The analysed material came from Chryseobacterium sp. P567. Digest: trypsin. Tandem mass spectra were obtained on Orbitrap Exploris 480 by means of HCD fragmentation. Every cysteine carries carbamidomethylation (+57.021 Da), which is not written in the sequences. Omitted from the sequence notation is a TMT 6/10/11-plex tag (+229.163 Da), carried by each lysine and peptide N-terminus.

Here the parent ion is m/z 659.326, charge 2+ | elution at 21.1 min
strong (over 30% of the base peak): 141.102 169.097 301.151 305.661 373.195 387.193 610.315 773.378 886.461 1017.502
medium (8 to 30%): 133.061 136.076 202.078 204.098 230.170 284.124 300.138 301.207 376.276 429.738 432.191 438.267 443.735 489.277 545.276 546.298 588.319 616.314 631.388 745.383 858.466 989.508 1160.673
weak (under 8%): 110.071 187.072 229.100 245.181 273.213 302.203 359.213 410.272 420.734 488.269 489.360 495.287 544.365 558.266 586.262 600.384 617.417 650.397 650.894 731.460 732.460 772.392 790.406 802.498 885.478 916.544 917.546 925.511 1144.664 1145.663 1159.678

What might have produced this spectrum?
{"AHGDYIMPAN": "very strong, 99%"}

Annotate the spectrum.
110.071 H immonium
133.061 y1
136.076 Y immonium
141.102 PA-28 internal
169.097 PA internal
187.072 y2-17
204.098 y2
229.100 MP internal
230.170 cleaved tag
273.213 a1
284.124 y3-17
300.138 MPA internal
301.151 y3
301.207 b1
387.193 b5^2
410.272 a2
432.191 y4
438.267 b2
443.735 b6^2
495.287 b3
545.276 y5
610.315 b4
745.383 a5
773.378 b5
858.466 a6
886.461 b6
989.508 a7
1017.502 b7

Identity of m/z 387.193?
m/z 387.193 represents b5^2, namely the first 5 residues (AHGDY), charge 2+.

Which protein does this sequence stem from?
Methionine--tRNA ligase (metG, A0A411DLZ0, Chryseobacterium indologenes), residues 311 to 320.